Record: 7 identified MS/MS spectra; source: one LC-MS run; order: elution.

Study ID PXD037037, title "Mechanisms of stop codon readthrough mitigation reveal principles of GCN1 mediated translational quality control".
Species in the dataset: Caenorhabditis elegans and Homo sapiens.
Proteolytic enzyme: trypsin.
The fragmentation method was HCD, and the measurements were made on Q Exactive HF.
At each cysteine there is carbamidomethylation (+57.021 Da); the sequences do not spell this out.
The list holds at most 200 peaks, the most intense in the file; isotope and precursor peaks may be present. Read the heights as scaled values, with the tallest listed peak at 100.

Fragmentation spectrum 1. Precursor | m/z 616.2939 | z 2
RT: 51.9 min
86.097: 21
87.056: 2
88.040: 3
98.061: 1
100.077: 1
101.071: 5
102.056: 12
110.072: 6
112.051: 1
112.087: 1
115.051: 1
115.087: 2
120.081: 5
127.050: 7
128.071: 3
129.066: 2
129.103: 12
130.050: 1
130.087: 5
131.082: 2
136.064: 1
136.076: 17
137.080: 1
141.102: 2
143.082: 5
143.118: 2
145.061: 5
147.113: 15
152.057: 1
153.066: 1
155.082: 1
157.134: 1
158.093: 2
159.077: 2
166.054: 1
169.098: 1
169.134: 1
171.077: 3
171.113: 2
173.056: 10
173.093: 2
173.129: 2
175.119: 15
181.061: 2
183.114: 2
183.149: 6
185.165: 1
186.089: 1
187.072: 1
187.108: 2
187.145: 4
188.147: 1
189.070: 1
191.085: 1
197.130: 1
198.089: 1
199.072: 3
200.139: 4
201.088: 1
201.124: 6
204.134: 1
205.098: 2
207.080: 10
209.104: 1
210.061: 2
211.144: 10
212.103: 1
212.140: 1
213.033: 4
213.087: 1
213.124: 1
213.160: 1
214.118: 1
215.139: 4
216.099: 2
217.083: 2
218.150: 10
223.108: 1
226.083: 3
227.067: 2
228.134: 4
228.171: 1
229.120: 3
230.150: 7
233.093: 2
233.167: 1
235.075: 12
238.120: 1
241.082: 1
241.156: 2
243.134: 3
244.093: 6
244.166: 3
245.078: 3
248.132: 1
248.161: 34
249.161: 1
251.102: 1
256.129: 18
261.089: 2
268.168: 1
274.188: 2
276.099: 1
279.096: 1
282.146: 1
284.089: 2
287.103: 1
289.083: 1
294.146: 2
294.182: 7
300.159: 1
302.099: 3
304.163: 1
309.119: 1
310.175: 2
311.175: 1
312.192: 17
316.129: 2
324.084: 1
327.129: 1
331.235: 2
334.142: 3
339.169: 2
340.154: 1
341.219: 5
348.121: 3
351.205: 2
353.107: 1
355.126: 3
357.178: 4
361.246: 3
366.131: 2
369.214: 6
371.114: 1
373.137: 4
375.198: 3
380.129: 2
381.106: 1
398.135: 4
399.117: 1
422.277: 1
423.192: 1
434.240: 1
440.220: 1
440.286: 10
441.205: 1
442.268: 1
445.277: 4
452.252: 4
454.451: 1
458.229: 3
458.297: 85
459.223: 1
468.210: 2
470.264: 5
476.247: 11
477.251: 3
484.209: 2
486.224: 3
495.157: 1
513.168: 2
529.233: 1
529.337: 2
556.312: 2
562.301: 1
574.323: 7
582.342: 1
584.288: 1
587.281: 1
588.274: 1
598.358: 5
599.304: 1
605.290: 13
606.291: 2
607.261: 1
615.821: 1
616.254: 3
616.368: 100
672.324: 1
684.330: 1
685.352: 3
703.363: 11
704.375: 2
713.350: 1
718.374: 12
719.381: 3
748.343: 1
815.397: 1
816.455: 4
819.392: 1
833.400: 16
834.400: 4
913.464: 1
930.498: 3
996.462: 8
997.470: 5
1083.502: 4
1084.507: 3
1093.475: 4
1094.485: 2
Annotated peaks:
147.113,y1 +K
218.150,y2 +A
331.235,y3 +I
445.277,y4 +N
574.323,y5 +E
703.363,y6 +E
816.455,y7 +L
930.498,y8 +N
173.056,b2 +GD
302.099,b3 +E
529.233,b5 +NL
129.103,y1-H2O
130.087,y1-NH3
200.139,y2-H2O
201.124,y2-NH3
556.312,y5-H2O
685.352,y6-H2O
913.464,y8-NH3
284.089,b3-H2O
398.135,b4-H2O
399.117,b4-NH3
145.061,a2
86.097,imm. L/I
87.056,imm. N
88.040,imm. D
102.056,imm. E
Peptide: GDENLEENIAK
Assignment confidence: 0.99
Further peaks fit a co-eluting peptide: M(ox)SYDLETAER/2 at m/z 615.77, with y1 175.119, b2 235.075, y2 304.163, y3 375.198, y4 476.247, b4 513.168, y5 605.290, y6 718.374, y7 833.400, y8 996.462, y9 1083.502

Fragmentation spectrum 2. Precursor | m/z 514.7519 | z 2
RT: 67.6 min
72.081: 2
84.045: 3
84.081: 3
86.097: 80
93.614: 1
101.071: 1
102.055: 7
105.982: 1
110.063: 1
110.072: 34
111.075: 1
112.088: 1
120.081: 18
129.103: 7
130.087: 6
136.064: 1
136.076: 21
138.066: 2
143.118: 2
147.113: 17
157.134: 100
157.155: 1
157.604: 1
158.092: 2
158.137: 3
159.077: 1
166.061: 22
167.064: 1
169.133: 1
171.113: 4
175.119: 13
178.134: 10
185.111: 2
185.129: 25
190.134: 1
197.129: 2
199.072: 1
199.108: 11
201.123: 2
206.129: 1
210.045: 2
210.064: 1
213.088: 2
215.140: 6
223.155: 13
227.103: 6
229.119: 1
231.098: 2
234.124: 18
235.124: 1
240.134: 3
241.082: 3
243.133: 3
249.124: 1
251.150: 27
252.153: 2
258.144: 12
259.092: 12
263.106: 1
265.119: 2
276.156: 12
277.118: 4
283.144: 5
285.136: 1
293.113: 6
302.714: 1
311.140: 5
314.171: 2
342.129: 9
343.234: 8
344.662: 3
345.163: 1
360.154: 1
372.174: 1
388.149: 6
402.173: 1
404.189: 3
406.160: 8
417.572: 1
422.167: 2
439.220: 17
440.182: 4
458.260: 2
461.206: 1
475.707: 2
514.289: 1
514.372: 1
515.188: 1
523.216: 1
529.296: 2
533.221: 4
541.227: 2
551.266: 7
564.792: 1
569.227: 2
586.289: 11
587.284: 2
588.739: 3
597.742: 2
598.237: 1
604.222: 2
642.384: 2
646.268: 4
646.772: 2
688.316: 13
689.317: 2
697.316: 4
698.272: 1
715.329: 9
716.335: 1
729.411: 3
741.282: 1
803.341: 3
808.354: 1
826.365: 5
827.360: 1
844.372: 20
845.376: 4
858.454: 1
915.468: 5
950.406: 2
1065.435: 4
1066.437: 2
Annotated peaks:
147.113,y1 +K
276.156,y2 +E
439.220,y3 +Y
586.289,y4 +F
715.329,y5 +E
844.372,y6 +E
185.129,b2 +AL
314.171,b3 +E
129.103,y1-H2O
130.087,y1-NH3
258.144,y2-H2O
285.136,y4-NH3^2+
697.316,y5-H2O
826.365,y6-H2O
157.134,a2
215.140,int LE-CO
231.098,int EE-CO
241.082,int EE-H2O
243.133,int LE
249.124,int EF-CO
259.092,int EE
265.119,int YE-CO
277.118,int EF
283.144,int FY-CO
293.113,int YE
311.140,int FY
372.174,int LEE
388.149,int EEF-H2O
406.160,int EEF
440.182,int EFY
569.227,int EEFY
84.045,imm. E-H2O
84.081,imm. K-NH3
86.097,imm. L/I
102.055,imm. E
120.081,imm. F
136.076,imm. Y
716.335,y5 iso1
845.376,y6 iso1
Peptide: ALEEFYEK
Assignment confidence: 0.99
Further peaks fit a co-eluting peptide: LHPEDFDHFNDR/3 at m/z 514.56, with y1 175.119, b2 251.150, y3 404.189, y5 688.316, y6 803.341, y7 950.406, y8 1065.435

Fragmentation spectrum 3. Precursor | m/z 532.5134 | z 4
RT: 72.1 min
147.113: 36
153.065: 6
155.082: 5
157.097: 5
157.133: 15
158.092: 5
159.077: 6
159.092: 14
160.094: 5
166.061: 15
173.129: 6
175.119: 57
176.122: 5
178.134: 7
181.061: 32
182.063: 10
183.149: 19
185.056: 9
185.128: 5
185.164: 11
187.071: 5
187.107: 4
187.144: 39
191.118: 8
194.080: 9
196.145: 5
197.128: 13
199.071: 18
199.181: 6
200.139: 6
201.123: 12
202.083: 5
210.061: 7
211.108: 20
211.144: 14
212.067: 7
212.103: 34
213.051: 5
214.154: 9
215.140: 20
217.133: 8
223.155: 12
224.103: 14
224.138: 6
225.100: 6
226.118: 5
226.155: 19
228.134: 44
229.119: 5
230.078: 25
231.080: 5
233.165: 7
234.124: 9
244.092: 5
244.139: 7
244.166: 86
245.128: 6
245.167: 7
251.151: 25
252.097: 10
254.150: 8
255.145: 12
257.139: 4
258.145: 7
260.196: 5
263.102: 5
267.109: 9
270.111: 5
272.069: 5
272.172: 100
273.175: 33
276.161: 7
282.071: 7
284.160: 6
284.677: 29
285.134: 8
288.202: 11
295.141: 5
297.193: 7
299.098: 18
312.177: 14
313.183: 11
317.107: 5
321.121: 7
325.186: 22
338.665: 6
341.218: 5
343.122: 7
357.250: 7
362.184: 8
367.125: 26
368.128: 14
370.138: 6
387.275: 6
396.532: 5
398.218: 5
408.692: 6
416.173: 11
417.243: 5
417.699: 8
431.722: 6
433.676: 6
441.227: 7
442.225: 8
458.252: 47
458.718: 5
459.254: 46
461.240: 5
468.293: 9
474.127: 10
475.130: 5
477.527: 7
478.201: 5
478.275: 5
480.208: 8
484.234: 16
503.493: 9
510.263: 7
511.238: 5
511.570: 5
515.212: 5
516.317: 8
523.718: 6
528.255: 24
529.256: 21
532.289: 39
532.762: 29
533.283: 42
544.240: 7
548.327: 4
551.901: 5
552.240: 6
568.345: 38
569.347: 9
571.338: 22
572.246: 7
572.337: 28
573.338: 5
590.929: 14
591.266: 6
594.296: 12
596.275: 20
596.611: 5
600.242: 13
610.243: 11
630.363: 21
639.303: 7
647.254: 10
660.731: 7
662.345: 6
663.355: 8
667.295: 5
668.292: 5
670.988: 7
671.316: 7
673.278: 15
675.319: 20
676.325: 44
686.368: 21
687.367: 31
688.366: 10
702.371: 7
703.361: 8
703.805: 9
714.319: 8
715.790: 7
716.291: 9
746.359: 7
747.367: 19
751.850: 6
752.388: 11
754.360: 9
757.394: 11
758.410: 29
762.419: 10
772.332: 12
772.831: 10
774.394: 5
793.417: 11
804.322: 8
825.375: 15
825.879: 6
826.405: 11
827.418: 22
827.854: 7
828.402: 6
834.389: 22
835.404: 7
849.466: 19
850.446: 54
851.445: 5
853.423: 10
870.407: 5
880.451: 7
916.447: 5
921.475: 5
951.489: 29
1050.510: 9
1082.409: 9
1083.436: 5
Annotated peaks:
147.113,y1 +K
244.166,y2 +P
357.250,y3 +L
568.345,y5 +PN
284.677,y5^2+
921.475,y8 +ESH
461.240,y8^2+
594.296,y10^2+ +HE
396.532,y10^3+
751.850,y13^2+ +DAE
825.375,y14^2+ +F
596.275,y15^3+ +H
228.134,b2 +VQ
341.218,b3 +L
478.275,b4 +H
590.929,b15^3+
226.155,y2-H2O
276.161,y5-NH3^2+
211.108,b2-NH3
200.139,a2
528.255,prec-NH3^4+
325.186,int PNL
398.218,int LHF
245.167,y2 iso1
569.347,y5 iso1
591.266,b15^3+ iso1
596.611,y15^3+ iso1
825.879,y14^2+ iso1
Peptide: VQLHFDAEHEESHPNLPK
Assignment confidence: 0.99

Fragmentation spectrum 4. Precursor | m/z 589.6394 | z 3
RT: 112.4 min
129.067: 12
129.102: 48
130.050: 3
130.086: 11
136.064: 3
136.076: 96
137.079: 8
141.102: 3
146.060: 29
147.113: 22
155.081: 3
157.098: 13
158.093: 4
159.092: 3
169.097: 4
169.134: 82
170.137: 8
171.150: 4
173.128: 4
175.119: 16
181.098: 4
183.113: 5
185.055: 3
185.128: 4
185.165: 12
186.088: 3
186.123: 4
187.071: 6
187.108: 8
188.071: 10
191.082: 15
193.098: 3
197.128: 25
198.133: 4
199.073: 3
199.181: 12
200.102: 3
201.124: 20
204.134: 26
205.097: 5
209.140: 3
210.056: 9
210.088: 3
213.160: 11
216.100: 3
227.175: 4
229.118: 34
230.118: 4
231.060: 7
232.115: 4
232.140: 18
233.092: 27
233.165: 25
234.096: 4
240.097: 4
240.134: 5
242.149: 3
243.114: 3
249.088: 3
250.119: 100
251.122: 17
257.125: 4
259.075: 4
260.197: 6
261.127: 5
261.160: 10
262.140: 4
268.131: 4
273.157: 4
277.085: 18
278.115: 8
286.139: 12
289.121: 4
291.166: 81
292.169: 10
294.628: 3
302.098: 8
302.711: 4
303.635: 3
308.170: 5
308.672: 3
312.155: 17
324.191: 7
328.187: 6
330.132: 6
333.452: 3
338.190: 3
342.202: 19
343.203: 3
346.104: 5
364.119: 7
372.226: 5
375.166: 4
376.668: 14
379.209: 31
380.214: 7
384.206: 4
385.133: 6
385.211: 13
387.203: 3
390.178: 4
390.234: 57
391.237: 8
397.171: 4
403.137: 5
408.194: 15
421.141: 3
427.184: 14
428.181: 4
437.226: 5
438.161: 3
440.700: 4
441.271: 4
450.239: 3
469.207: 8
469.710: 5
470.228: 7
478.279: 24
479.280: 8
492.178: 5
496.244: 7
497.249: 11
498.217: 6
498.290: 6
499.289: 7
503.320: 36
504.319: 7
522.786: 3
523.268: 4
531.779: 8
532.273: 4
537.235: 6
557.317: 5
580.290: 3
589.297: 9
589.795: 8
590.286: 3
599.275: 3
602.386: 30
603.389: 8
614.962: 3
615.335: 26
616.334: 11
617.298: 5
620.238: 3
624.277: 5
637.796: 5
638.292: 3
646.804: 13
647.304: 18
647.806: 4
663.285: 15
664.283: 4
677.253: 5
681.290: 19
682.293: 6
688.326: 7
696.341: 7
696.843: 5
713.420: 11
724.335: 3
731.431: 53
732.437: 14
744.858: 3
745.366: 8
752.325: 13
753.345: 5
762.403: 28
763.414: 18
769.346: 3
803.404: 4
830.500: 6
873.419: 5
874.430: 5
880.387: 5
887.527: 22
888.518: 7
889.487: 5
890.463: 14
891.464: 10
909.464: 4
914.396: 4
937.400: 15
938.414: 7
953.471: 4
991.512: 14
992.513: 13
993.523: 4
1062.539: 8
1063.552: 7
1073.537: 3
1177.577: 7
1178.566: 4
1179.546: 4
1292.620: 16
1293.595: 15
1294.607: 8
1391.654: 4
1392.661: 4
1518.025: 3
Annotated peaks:
147.113,y1 +K
204.134,y2 +G
291.166,y3 +S
390.234,y4 +V
503.320,y5 +I
602.386,y6 +V
731.431,y7 +E
830.500,y8 +V
887.527,y9 +G
261.160,b2 +FI
408.194,b3 +M(ox)
537.235,b4 +E
624.277,b5 +S
681.290,b6 +G
752.325,b7 +A
880.387,b8 +Q
937.400,b9 +G
129.102,y1-H2O
130.086,y1-NH3
186.123,y2-H2O
187.108,y2-NH3
273.157,y3-H2O
372.226,y4-H2O
713.420,y7-H2O
499.289,y10-H2O^2+
745.366,y15-NH3^2+
390.178,b3-H2O
663.285,b6-H2O
688.326,b7-CH4SO
233.165,a2
724.335,a7
216.100,int SGA
257.125,int GAQ
268.131,int GVE-H2O
286.139,int GVE
324.191,int EVI-H2O
328.187,int VEV
342.202,int EVI
346.104,int M(ox)ES-H2O
364.119,int M(ox)ES
385.211,int GVEV
421.141,int M(ox)ESG
441.271,int VEVI
292.169,y3 iso1
343.203,int EVI iso1
391.237,y4 iso1
504.319,y5 iso1
603.389,y6 iso1
664.283,b6-H2O iso1
682.293,b6 iso1
732.437,y7 iso1
Peptide: FIM(ox)ESGAQGVEVIVSGK
Assignment confidence: 0.99
Further peaks fit a co-eluting peptide: NYPVDDATQFHVFGR/3 at m/z 589.28, with y1 175.119, y2 232.140, b2 278.115, b3 375.166, y3 379.209, y4 478.279, y5 615.335, y6 762.403, y7 890.463, y8 991.512, y10 1177.577

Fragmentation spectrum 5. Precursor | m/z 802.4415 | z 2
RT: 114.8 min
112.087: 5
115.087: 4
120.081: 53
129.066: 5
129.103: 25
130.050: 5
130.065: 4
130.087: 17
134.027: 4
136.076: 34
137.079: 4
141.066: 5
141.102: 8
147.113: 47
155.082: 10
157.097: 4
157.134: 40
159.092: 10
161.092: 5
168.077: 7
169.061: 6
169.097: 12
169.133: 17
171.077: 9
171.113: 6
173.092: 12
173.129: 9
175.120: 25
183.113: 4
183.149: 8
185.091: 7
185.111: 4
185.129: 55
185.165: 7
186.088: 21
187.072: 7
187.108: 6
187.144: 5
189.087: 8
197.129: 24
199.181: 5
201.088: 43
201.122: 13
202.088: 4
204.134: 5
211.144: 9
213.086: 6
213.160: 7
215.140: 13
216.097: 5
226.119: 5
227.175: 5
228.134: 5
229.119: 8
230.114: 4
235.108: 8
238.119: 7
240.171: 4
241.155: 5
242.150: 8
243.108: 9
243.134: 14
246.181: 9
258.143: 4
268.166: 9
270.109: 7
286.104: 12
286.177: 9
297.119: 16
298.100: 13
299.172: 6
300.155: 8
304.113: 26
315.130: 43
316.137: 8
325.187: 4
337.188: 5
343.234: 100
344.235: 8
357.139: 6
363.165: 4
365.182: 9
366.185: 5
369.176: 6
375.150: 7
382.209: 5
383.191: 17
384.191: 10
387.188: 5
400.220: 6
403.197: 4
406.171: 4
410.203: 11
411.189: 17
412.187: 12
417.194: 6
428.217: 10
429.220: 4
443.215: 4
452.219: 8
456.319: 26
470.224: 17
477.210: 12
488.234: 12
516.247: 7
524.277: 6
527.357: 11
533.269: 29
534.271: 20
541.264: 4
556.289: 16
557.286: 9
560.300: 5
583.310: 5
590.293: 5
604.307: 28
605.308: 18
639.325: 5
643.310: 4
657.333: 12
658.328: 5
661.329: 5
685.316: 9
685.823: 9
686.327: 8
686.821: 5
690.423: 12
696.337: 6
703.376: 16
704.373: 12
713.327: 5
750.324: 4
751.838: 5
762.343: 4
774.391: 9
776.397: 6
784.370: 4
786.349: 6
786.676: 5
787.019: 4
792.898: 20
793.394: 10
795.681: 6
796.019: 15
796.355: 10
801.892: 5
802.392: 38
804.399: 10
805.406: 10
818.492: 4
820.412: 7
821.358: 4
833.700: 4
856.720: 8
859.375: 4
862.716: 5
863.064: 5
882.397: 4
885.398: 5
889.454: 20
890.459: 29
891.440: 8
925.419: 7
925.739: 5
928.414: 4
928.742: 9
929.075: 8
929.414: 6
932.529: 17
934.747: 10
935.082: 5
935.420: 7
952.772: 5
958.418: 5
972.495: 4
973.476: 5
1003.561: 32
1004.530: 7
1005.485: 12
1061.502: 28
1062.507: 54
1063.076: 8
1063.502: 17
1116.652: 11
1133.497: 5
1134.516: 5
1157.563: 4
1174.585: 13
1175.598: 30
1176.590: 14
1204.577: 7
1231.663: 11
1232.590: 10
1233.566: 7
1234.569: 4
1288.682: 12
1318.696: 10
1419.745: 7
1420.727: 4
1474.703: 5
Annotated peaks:
147.113,y1 +K
246.181,y2 +V
343.234,y3 +P
456.319,y4 +L
527.357,y5 +A
690.423,y6 +Y
932.529,y8 +NQ
1003.561,y9 +A
1116.652,y10 +L
1231.663,y11 +D
1318.696,y12 +S
1419.745,y13 +T
185.129,b2 +LA
286.177,b3 +T
488.234,b5 +SD
129.103,y1-H2O
130.087,y1-NH3
268.166,b3-H2O
470.224,b5-H2O
583.310,b6-H2O
157.134,a2
286.104,int TSD-H2O
299.172,int LAN
300.155,int DLA
304.113,int TSD
363.165,int QYA
375.150,int ATSD
387.188,int SDLA
406.171,int NQY
477.210,int ANQY
136.076,imm. Y
137.079,imm. Y iso1
344.235,y3 iso1
Peptide: LATSDLANQYALPVK
Assignment confidence: 0.99
Further peaks fit a co-eluting peptide: QGEILGDWVAPSSSR/2 at m/z 801.40, with y1 175.120, b2 186.088, b3 315.130, b4 428.217, y5 533.269, y6 604.307, y7 703.376, y8 889.454, y10 1061.502, y11 1174.585

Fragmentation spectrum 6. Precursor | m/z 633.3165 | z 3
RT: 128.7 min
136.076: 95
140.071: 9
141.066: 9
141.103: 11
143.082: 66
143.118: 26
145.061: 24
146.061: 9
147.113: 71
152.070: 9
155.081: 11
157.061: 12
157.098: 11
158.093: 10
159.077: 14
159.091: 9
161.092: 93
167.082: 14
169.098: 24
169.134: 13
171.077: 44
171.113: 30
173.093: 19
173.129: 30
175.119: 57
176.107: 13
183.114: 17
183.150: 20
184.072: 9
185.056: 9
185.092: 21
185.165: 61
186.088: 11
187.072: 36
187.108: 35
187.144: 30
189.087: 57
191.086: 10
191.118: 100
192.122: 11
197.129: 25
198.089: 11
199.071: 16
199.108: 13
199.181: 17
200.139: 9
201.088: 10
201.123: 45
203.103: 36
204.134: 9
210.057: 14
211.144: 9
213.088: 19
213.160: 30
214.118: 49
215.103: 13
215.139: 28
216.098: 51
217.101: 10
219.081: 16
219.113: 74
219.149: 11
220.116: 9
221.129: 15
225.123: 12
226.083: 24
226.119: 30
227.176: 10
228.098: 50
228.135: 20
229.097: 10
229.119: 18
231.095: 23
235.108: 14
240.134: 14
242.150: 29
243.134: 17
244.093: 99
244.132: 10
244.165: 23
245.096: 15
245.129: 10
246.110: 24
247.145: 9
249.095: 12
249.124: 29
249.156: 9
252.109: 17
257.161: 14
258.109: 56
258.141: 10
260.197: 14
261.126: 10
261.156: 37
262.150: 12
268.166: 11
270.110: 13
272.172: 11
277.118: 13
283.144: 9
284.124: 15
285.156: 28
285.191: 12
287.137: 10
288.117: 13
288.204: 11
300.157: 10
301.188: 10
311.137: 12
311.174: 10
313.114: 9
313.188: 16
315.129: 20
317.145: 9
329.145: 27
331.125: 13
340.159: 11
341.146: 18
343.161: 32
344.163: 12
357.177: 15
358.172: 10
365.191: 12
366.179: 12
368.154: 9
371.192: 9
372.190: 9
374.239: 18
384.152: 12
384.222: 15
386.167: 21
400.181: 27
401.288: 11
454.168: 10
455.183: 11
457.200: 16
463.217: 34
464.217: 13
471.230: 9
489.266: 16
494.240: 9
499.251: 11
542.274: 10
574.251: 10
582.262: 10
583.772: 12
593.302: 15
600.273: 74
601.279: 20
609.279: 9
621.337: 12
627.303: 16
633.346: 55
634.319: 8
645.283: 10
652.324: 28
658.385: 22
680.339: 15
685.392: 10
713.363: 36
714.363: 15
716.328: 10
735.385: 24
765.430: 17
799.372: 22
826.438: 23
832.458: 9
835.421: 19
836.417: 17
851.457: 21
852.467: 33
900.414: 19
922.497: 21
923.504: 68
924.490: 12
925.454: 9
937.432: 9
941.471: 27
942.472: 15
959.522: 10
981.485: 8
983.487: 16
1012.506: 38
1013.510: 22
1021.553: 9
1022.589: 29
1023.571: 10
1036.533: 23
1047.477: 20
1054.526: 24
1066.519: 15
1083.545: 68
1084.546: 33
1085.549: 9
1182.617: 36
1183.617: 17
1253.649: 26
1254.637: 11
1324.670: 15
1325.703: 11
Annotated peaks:
147.113,y1 +K
463.217,y4 +NSD
600.273,y5 +H
713.363,y6 +I
357.177,y6^2+
826.438,y7 +I
941.471,y8 +D
1012.506,y9 +A
1083.545,y10 +A
542.274,y10^2+
1182.617,y11 +V
1253.649,y12 +A
1324.670,y13 +A
189.087,b2 +TS
246.110,b3 +G
317.145,b4 +A
574.251,b7 +DAA
645.283,b8 +A
716.328,b9 +A
244.132,y2-H2O
582.262,y5-H2O
1066.519,y10-NH3
171.077,b2-H2O
228.098,b3-H2O
161.092,a2
627.303,prec-H2O^3+
198.089,int SGA-H2O
214.118,int AAA
216.098,int SGA
242.150,int AAV
244.093,int GAD
258.109,int ADA
285.156,int AAAA
300.157,int ADI
313.188,int AAAV
315.129,int GADA
329.145,int ADAA
331.125,int SGAD
365.191,int IHN
371.192,int AADI
454.168,int HNSD
217.101,int SGA iso1
245.096,int GAD iso1
464.217,y4 iso1
601.279,y5 iso1
714.363,y6 iso1
942.472,y8 iso1
1013.510,y9 iso1
1084.546,y10 iso1
1085.549,y10 iso2
1183.617,y11 iso1
Peptide: TSGADAAAAVAADIIHNSDK
Assignment confidence: 0.99
Further peaks fit a co-eluting peptide: FAFTM(ox)YDLNK/2 at m/z 633.30, with b2 219.113, y2 261.156, b3 366.179, y3 374.239, y4 489.266, y6 799.372, y7 900.414, y8 1047.477

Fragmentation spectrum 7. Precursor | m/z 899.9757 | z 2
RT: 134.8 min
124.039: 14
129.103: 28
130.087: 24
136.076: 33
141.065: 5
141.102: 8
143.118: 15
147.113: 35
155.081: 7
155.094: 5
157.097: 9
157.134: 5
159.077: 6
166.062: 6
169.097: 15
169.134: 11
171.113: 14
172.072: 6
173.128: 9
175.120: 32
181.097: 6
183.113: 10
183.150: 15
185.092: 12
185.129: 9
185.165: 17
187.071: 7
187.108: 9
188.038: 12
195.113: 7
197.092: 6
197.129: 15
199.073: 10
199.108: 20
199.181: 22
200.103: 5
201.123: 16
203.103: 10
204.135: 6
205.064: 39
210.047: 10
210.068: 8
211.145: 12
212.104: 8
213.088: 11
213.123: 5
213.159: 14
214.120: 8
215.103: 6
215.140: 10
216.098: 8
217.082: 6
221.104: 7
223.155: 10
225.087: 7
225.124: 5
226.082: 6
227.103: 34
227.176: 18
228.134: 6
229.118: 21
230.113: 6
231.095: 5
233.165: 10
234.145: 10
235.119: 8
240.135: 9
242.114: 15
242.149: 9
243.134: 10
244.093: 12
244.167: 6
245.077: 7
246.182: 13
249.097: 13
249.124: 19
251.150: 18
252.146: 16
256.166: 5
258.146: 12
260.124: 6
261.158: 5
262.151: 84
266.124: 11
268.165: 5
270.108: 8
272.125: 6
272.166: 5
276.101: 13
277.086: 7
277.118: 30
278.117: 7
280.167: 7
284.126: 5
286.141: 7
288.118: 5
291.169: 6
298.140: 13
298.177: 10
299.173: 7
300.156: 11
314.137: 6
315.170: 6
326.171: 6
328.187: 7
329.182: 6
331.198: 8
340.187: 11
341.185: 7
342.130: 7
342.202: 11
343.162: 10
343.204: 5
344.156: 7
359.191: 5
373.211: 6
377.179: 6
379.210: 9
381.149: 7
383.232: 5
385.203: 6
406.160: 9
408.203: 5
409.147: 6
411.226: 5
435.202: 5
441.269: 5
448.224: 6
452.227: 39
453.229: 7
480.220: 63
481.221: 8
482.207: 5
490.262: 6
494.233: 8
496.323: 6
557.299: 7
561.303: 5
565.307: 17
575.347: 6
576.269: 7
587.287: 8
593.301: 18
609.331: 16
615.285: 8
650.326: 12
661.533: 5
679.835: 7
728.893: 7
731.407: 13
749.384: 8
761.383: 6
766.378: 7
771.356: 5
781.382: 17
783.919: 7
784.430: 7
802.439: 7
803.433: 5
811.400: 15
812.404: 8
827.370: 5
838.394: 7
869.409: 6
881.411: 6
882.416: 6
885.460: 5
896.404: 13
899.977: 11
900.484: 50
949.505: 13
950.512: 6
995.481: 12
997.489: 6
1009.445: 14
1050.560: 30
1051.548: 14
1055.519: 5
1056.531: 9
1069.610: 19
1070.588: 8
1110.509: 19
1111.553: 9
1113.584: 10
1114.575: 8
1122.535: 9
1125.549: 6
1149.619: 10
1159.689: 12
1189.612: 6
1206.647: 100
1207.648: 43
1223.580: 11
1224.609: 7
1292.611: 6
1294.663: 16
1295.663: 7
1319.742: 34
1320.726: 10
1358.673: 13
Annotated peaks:
175.120,y1 +R
262.151,y2 +S
377.179,y3 +D
561.303,y5 +IA
731.407,y7 +GL
802.439,y8 +A
949.505,y9 +F
1050.560,y10 +T
1149.619,y11 +V
1206.647,y12 +G
1319.742,y13 +I
728.893,y14^2+ +H
215.103,b2 +VD
343.162,b3 +Q
480.220,b4 +H
593.301,b5 +I
650.326,b6 +G
784.430,y8-H2O
1189.612,y12-NH3
783.919,y15-H2O^2+
197.092,b2-H2O
187.108,a2
315.170,a3
452.227,a4
565.307,a5
899.977,prec^2+
240.135,int GVT-H2O
242.149,int AGL
258.146,int GVT
300.156,int IAD
379.210,int QHI
381.149,int DQH
494.233,int DQHI
453.229,a4 iso1
481.221,b4 iso1
950.512,y9 iso1
1207.648,y12 iso1
Peptide: VDQHIGVTFAGLIADSR
Assignment confidence: 0.99